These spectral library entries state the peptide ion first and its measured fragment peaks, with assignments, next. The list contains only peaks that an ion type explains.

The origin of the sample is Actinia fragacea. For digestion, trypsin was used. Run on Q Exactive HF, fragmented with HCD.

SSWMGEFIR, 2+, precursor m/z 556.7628
102.0549 10 immonium E
120.0804 25 immonium F
147.0758 12 a2
159.0909 100 immonium W
175.0704 10 b2
175.1181 19 y1
246.1235 5 internal SW-CO
274.1179 8 internal SW
343.1383 24 b3-H2O
361.1483 9 b3
435.2694 11 y3
461.2141 6 y7-NH3++
564.3102 7 y4
621.3318 88 y5
752.3714 77 y6
938.4494 23 y7
Estimated confidence: confident

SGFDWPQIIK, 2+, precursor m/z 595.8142
101.0708 7 immonium Q
117.0654 6 a2
120.0805 100 immonium F
129.1017 9 y1-H2O
130.0858 11 y1-NH3
145.0601 6 b2
147.1122 16 y1
159.0909 20 immonium W
226.1175 17 internal PQ
235.1066 5 internal FD-CO
260.1959 9 y2
263.1014 10 internal FD
274.1176 5 b3-H2O
292.1277 6 b3
320.1223 3 internal GFD
339.2009 20 internal PQI
373.2789 6 y3
384.2234 3 y6-NH3++
407.1551 10 b4
452.2851 9 internal PQII
501.3363 3 y4
525.2773 3 internal WPQI
527.2227 3 internal DWPQ
598.3888 49 y5
784.4684 21 y6
899.4919 20 y7
1046.5605 3 y8
Estimated confidence: confident